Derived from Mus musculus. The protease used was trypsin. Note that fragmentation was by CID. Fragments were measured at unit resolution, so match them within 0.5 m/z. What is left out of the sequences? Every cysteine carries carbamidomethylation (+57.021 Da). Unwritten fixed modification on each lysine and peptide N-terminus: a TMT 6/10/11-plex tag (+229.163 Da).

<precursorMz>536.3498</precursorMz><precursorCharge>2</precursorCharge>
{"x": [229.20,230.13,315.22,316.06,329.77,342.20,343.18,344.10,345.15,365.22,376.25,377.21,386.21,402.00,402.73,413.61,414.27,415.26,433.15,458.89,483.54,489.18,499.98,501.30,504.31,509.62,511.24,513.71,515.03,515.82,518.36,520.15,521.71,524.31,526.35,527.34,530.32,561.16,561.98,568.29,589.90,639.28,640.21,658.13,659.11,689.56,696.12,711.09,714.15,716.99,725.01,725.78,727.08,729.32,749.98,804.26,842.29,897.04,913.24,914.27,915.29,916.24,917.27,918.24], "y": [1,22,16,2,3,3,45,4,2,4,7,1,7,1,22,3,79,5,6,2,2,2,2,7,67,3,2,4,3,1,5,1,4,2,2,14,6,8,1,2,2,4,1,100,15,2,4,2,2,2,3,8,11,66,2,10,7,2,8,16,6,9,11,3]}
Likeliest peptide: IAPGAGK [very high]
Mods: only the fixed ones
Calculated mass: 1070.6854 Da
Backbone bonds with an ion: 6 of 6
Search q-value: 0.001
Protein match: Inositol polyphosphate-5-phosphatase A (Inpp5a, Q7TNC9)
Species: Mus musculus
Residues the ladder does not order: none
Ion assignments:
  376.25 y1
  433.15 y2
  504.31 y3
  561.16 y4
  658.13 y5
  329.77 y5(2+)
  729.32 y6
  365.22 y6(2+)
  343.18 b1
  414.27 b2
  511.24 b3
  639.28 b5
  315.22 a1
  386.21 a2
  527.34 prec-H2O(2+)
  377.21 y1 13C
  561.98 y4 13C
  640.21 b5 13C
  659.11 y5 13C